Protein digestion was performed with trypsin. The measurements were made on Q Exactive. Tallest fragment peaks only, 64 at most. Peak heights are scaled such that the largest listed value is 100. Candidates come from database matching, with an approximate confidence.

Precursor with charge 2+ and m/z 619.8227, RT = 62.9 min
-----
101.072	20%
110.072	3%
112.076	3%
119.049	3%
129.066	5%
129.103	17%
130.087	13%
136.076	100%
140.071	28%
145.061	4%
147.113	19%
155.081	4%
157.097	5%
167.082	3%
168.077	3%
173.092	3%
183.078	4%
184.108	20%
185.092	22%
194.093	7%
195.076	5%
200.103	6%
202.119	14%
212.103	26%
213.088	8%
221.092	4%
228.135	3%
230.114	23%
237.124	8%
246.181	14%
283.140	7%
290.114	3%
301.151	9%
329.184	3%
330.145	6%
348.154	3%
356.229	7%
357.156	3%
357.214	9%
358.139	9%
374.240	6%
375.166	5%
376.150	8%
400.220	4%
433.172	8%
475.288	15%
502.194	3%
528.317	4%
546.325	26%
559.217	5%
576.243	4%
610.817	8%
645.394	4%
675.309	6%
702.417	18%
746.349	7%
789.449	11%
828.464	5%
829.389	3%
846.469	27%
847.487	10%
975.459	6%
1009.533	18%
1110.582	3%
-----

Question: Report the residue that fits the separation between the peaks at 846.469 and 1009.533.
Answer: The step is 163.064; tyrosine (Y) has residue mass 163.063 and matches it.

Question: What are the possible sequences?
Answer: QTYGSGVATQVK (confidence 99%)

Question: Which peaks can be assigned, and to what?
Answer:
136.076 → imm(Y)
846.469 → y9
212.103 → b2-H2O
546.325 → y5
230.114 → b2
101.072 → a1
147.113 → y1
1009.533 → y10
702.417 → y7
129.103 → y1-H2O
475.288 → y4
246.181 → y2
202.119 → a2
130.087 → y1-NH3
789.449 → y8
301.151 → internal ATQ
357.214 → y3-NH3
213.088 → b2-NH3
376.150 → b3-NH3
433.172 → b4-NH3
610.817 → prec-H2O++
746.349 → b8-H2O
283.140 → internal ATQ-H2O
356.229 → y3-H2O
374.240 → y3
675.309 → b7-H2O
975.459 → b10-H2O
157.097 → internal GV
375.166 → b3-H2O
828.464 → y9-H2O
576.243 → b6-H2O
645.394 → y6
528.317 → y5-H2O
145.061 → internal GS
400.220 → internal VATQ
155.081 → internal AT-H2O
221.092 → internal YG
329.184 → internal TQV
228.135 → internal QV
1110.582 → y11
173.092 → internal AT

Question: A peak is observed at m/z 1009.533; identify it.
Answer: m/z 1009.533 is due to y10, that is, the last 10 residues (YGSGVATQVK), charge 1+.

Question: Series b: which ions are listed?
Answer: b2.

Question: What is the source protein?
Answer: Leucine-specific-binding protein LivK (L490_2724, A0ABR4RJF3), residues 175 to 186.